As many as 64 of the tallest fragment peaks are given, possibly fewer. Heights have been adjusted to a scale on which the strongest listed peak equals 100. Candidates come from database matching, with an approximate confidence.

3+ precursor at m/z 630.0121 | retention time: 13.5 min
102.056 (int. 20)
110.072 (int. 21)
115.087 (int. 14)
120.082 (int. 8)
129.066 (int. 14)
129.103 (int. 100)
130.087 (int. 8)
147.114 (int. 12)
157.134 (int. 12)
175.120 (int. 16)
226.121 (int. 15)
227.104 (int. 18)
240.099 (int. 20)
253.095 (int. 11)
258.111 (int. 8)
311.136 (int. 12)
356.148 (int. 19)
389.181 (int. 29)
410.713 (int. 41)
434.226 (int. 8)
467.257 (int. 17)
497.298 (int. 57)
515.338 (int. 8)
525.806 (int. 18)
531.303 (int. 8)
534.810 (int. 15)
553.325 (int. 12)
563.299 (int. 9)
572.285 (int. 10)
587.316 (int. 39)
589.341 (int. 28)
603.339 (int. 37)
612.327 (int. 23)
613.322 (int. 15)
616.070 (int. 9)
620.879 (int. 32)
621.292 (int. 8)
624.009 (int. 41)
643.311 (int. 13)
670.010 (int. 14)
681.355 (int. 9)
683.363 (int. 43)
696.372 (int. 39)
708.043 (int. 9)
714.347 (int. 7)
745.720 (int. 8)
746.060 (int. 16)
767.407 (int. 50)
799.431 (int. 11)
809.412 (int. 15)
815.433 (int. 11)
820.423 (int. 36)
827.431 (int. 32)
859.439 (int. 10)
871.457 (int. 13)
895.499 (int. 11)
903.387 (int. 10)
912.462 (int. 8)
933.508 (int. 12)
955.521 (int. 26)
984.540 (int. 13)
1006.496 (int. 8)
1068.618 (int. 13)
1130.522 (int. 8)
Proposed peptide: [+42.0106]-SLREDALKLHADHRGK
Probability correct: 99%
Next best: nothing close
PTMs: acetylation on the N-terminus | Elemental formula: C80H134N28O25 | Error: +3.7 ppm | Matched intensity: 56% | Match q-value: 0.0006 | Residues the ladder does not order: S1-D5, H13-G15
Annotation:
- y1, 147.114
- y4, 497.298
- y5, 612.327
- y6, 683.363
- y7, 820.423
- y7^2+, 410.713
- y8, 933.508
- y8^2+, 467.257
- y9^2+, 531.303
- b5, 643.311
- b6, 714.347
- b7, 827.431
- b8, 955.521
- b9, 1068.618
- b9^2+, 534.810
- b10^2+, 603.339
- b12^2+, 696.372
- b15^2+, 871.457
- y1-18, 129.103
- y1-17, 130.087
- b7-18, 809.412
- b9-18^2+, 525.806
- a1, 102.056
- a7, 799.431
- prec-18^3+, 624.009
- internal DH, 253.095
- immonium H, 110.072

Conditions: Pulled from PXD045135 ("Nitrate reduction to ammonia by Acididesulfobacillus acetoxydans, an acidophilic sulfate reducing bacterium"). The origin of the sample is Acididesulfobacillus acetoxydans. Recorded for this sample: strain: DSM 29876; material: cells; medium: anoxic basal medium with glycerol and yeast extract; time: mid-exponential phase; treatment: sulfate as electron acceptor (20 mM sulfate). The peptides result from digestion with trypsin. Spectra were acquired by HCD fragmentation; the instrument was Orbitrap Exploris 480.